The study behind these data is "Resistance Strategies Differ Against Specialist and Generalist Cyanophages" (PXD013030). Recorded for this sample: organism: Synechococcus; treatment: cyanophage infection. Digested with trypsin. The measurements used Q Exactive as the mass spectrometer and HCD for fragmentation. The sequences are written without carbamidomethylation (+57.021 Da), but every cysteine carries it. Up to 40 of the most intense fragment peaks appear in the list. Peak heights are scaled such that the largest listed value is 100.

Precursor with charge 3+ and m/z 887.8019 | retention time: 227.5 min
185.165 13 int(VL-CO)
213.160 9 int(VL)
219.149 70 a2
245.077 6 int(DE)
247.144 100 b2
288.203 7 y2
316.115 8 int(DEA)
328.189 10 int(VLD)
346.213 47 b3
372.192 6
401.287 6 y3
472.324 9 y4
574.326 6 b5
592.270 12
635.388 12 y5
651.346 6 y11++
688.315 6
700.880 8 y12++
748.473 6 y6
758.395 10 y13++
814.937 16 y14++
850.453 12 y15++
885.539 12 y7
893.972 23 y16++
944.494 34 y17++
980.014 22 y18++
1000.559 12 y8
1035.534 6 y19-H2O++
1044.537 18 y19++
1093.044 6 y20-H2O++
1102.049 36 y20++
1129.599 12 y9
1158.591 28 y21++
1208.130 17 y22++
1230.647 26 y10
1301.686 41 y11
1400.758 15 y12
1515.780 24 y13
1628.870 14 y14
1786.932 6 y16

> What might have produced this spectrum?
FVVLDEATSALDVATEDHLYALLR
P(correct): 99%

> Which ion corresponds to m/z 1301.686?
m/z: 1301.686 | Ion: y11 | Description: the last 11 residues (ATEDHLYALLR), charge 1+

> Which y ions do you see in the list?
y2, y3, y4, y5, y6, y7, y8, y9, y10, y11, y12, y13, y14, y15, y16, y17, y18, y19, y20, y21 and y22.

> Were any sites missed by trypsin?
No missed sites.

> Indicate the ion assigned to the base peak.
At m/z 247.144 the ion is b2, which denotes the first 2 residues (FV), charge 1+.